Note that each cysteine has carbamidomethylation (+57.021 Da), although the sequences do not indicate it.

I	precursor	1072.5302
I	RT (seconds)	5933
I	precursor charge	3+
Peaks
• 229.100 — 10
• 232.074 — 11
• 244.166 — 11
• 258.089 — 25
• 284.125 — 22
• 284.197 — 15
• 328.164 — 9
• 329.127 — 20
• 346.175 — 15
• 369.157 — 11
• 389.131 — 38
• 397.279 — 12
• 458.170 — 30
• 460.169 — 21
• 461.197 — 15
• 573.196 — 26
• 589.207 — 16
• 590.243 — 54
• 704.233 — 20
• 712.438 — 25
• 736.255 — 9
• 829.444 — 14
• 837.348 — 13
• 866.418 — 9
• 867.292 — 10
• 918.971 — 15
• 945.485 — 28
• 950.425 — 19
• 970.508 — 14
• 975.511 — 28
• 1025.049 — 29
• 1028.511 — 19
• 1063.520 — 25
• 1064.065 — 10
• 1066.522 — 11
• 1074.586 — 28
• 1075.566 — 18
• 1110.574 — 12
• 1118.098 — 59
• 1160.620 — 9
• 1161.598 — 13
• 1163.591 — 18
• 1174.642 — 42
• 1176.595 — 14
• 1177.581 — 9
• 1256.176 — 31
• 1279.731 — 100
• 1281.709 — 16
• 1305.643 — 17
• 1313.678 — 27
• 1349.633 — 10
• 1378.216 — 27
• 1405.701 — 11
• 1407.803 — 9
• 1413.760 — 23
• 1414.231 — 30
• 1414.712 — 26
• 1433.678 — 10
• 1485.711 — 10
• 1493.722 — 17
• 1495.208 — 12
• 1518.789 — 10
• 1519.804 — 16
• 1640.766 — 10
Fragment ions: y9 1110.574 | y24(2+) 1414.231 | b2 229.100 | b3 389.131 | b4 460.169 | b5 589.207 | b6 704.233 | b7 867.292 | y24-17(2+) 1405.701 | y25-17(2+) 1485.711 | parent-18(3+) 1066.522
Best hit: MPCAEDYLSVVLNQLCVLHEK(+42.05)TPVSDR
How sure: 0.35
Other possibilities: anything else (0.65)

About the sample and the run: Biological source: Homo sapiens. Recorded for this sample: material: wound fluid; clinical group: fingertip amputation wound; treatment: silicone finger cap. Protease: trypsin. MS/MS acquired on Q Exactive HF.